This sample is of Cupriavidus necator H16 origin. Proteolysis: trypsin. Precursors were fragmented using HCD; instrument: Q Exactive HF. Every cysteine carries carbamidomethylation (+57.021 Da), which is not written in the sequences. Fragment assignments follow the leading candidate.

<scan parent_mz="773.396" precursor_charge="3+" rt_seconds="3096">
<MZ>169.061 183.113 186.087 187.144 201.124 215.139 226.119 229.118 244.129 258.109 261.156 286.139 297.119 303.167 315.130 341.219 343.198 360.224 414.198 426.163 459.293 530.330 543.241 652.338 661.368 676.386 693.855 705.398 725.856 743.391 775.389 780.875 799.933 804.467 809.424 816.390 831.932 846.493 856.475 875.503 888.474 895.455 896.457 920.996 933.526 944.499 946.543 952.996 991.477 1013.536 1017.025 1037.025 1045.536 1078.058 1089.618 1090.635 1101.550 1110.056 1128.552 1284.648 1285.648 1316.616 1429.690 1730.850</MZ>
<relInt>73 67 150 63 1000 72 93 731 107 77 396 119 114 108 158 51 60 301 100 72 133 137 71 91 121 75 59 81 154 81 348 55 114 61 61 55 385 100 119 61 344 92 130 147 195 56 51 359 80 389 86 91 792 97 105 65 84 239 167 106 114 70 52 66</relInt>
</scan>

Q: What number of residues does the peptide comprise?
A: The peptide is 20 residues long.

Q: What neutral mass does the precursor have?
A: 2317.166 Da, where the mass equals 3 times (m/z − 1.00728).

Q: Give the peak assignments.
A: y2 +NK at 261.156, y3 +V at 360.224, y4 +V at 459.293, y5 +A at 530.330, y6 +M at 661.368, y11++ at 652.338, y12++ +M[Oxidation] at 725.856, y13++ +V at 775.389, y14++ +L at 831.932, y15++ +L at 888.474, y16++ +E at 952.996, y17++ +Q at 1017.025, y18++ +G at 1045.536, y19++ +E at 1110.056, b2 +VE at 229.118, b3 +G at 286.139, b4 +Q at 414.198, b5 +E at 543.241, b12 at 1429.690, y2-NH3 at 244.129, y3-NH3 at 343.198, y11-H2O at 1285.648, y12-CH4SO++ at 693.855, y13-CH4SO++ at 743.391, y14-CH4SO++ at 799.933, y15-CH4SO++ at 856.475, y16-CH4SO++ at 920.996, y18-CH4SO++ at 1013.536, y18-NH3++ at 1037.025, y19-CH4SO++ at 1078.058, y19-NH3++ at 1101.550, a2 at 201.124, internal GQ at 186.087, internal QE at 258.109, internal EGQ-H2O at 297.119, internal EGQ at 315.130

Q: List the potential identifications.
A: VEGQELLVM[Oxidation]REEDIMAVVNK (0.99)
Probably mixed in: LDEVREALSDVGVSGITVTEVK [z=3] - y6 at 676.386, y8 at 846.493, y9 at 933.526, y11 at 1089.618, b10 at 1128.552, b12 at 1284.648